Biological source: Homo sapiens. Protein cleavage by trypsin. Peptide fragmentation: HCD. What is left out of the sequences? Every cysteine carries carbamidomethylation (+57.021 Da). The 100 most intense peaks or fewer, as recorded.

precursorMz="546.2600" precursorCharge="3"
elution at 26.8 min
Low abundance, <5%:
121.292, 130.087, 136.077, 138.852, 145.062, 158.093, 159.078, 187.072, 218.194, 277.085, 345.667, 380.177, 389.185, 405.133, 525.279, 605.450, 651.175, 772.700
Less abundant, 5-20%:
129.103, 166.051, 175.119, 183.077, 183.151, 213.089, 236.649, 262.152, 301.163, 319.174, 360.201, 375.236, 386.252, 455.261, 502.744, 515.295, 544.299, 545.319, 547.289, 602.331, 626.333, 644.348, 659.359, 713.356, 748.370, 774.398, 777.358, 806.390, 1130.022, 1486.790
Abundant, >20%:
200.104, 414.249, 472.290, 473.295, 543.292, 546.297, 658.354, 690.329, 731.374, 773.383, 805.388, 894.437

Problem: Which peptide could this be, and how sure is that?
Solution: RGSLEM(+15.99)SSDGEPLSR (very strong, 99%)

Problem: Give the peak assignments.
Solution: 175.119 y1, 262.152 y2, 375.236 y3, 472.290 y4, 236.649 y4^2, 658.354 y6, 773.383 y7, 301.163 b3, 414.249 b4, 543.292 b5, 690.329 b6, 345.667 b6^2, 777.358 b7, 389.185 b7^2, 158.093 y1-NH3, 455.261 y4-NH3, 525.279 b5-H2O, 626.333 b6-CH4SO, 380.177 b7-H2O^2, 386.252 a4, 515.295 a5, 145.062 int GS, 159.078 int GE-CO, 187.072 int GE, 277.085 int EM(+15.99), 473.295 y4+i, 544.299 b5+i, 659.359 y6+i